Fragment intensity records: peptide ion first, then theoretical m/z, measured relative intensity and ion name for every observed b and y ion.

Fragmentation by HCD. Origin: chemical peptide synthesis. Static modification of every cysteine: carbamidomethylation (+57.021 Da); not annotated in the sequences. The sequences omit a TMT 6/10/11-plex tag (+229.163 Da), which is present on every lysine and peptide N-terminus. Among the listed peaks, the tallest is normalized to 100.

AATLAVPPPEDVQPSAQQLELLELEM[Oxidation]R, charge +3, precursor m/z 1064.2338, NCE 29
175.1190	3	y(1)
301.2073	2	b(1)
322.1544	3	y(2)
372.2444	1	b(2)
451.1969	4	y(3)
564.2810	5	y(4)
586.3762	8	b(4)
657.4133	45	b(5)
693.3236	7	y(5)
756.4817	100	b(6)
806.4077	5	y(6)
836.9324	9	y(14)++
853.5345	2	b(7)
919.4918	5	y(7)
1048.5343	7	y(8)
1161.6184	7	y(9)
1169.5834	2	y(20)++
1218.1097	8	y(21)++
1289.6770	4	y(10)
1291.7096	2	b(11)
1390.7780	2	b(12)
1417.7356	3	y(11)
1488.7727	2	y(12)
1575.8047	2	y(13)
1672.8574	18	y(14)
1800.9160	2	y(15)

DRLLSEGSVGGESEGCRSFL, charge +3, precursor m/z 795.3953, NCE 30
132.1019	7	y(1)
251.1528	17	b(2)++
279.1703	11	y(2)
307.6948	4	b(3)++
345.1971	20	b(1)
364.2368	9	b(4)++
407.7528	13	b(5)++
472.2741	60	b(6)++
478.2187	3	y(8)++
500.7849	23	b(7)++
522.3035	11	y(4)
544.3009	100	b(8)++
593.8351	70	b(9)++
599.7615	2	y(11)++
622.3458	46	b(10)++
649.2957	4	y(12)++
650.8566	35	b(11)++
682.3341	7	y(5)
715.3779	78	b(12)++
727.4664	2	b(4)
739.3556	60	y(6)
758.8939	25	b(13)++
823.4152	39	b(14)++
851.9259	13	b(15)++
868.3982	18	y(7)
931.9412	7	b(16)++
943.5410	6	b(6)
955.4302	50	y(8)
1000.5625	7	b(7)
1009.9918	2	b(17)++
1020.4944	11	y(19)++
1084.4728	9	y(9)
1087.5945	18	b(8)
1141.4943	19	y(10)
1186.6630	6	b(9)
1198.5157	73	y(11)
1243.6843	6	b(10)
1297.5841	9	y(12)
1300.7058	2	b(11)
1384.6162	2	y(13)
1429.7484	3	b(12)
1441.6376	12	y(14)
1570.6802	2	y(15)

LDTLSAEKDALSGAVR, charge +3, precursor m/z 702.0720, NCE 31
175.1190	25	y(1)
458.2812	25	b(2)
573.3456	25	y(9)++
673.3992	50	y(7)
716.4084	100	b(9)++
716.9015	50	y(12)++
823.9673	75	y(14)++
881.4808	25	y(15)++
916.0143	50	b(14)++
965.5485	50	b(15)++